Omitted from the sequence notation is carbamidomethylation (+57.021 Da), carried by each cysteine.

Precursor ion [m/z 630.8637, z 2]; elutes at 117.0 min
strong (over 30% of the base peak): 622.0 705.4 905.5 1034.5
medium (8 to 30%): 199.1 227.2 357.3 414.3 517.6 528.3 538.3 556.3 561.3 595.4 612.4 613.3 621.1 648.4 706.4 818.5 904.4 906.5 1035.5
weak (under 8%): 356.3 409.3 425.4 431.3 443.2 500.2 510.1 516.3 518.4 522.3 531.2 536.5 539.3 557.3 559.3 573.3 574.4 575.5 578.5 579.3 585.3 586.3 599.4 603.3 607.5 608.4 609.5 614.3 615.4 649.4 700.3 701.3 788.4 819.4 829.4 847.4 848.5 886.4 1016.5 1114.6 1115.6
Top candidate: LLESLGSFGPLK
How sure: 0.99
Could also be: none
PTMs: none; Neutral mass: 1259.713 Da
Explained peaks: y3 (357.3) | y4 (414.3) | y5 (561.3) | y6 (648.4) | y7 (705.4) | y8 (818.5) | y9 (905.5) | y10 (1034.5) | y11++ (574.4) | b2 (227.2) | b3 (356.3) | b4 (443.2) | b5 (556.3) | b6 (613.3) | b7 (700.3) | b8 (847.4) | b9 (904.4) | b11 (1114.6) | y10-H2O (1016.5) | b5-H2O (538.3) | b6-H2O (595.4) | b8-H2O (829.4) | b9-H2O (886.4) | a2 (199.1) | a5 (528.3) | a6 (585.3) | precursor-H2O++ (622.0) | b5 isotope (557.3) | b6 isotope (614.3) | y6 isotope (649.4) | y7 isotope (706.4) | y9 isotope (906.5) | y10 isotope (1035.5) | b11 isotope (1115.6)

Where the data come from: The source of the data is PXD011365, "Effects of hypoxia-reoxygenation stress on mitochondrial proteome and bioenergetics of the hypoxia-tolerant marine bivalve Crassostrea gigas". Species: Magallana gigas. Sample details: material: gill mitochondria; extract: phosphoprotein-enriched mitochondrial proteins. Proteins were digested with trypsin. The experiment used CID for fragmentation. Fragment tolerance: 0.5 m/z.